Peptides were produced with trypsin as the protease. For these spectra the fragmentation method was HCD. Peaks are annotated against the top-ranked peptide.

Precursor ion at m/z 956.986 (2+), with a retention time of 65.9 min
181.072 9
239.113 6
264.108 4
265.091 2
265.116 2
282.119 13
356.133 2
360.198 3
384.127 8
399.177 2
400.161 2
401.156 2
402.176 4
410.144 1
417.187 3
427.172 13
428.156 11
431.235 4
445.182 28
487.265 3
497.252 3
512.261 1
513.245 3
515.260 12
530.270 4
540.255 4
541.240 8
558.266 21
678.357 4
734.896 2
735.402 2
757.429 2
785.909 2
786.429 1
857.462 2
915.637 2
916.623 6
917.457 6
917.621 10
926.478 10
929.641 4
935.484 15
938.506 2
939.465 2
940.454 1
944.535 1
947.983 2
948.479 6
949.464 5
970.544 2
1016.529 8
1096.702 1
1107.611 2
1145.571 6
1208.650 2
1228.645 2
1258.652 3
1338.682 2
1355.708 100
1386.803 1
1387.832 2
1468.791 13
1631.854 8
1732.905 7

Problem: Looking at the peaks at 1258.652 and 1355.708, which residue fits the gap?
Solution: Measured gap 97.056 versus residue mass 97.053: a match to proline (P).

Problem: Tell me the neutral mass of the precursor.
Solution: Computed: 1911.957 Da. Method: (m/z − 1.00728) × 2.

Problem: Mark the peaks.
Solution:
y(3): 360.198
y(4): 431.235
y(7): 757.429
y(8): 917.457
y(9): 1016.529
y(10): 1145.571
y(11): 1258.652
y(12): 1355.708
y(12)^2: 678.357
y(13): 1468.791
y(13)^2: 734.896
y(14): 1631.854
y(15): 1732.905
b(1): 181.072
b(2): 282.119
b(3): 445.182
b(4): 558.266
y(12)-NH3: 1338.682
b(2)-H2O: 264.108
b(3)-H2O: 427.172
b(4)-H2O: 540.255
a(3): 417.187
a(4): 530.270
precursor-H2O^2: 947.983
precursor-NH3^2: 948.479
int. TY: 265.116
y(13)^2 iso1: 735.402

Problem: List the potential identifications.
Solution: {"(+43.01)-HTYLPLEVC(+57.02)NIVAGQR": "confident, 99%"}

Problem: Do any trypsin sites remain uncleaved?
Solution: It has none.